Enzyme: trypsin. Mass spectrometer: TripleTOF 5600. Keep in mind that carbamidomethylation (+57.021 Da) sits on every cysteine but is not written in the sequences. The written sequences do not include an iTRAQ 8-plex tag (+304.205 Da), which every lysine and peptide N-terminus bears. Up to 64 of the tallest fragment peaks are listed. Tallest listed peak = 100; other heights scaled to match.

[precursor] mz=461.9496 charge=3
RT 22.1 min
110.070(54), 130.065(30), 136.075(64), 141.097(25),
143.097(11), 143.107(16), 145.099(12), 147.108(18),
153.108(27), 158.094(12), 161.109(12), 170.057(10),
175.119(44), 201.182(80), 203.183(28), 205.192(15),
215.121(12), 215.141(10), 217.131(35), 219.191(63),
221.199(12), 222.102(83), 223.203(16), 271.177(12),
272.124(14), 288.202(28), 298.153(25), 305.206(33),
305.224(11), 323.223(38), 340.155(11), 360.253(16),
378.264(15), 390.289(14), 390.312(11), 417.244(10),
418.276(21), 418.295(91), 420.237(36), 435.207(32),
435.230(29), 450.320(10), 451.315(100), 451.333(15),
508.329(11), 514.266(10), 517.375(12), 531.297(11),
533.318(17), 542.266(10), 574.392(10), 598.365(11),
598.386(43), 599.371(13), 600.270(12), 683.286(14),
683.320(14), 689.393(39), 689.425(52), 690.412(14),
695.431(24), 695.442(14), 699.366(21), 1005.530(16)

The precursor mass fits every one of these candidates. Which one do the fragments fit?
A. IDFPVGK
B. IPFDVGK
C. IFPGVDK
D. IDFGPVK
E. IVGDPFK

E fits best. For the b and y ions, the match counts are 3 for A, 2 for B, 2 for C, 3 for D and 6 for E.

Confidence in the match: near certain
Marked peaks:
418.295	b1
451.315	y1
574.392	b3
598.386	y2
689.425	b4
695.442	y3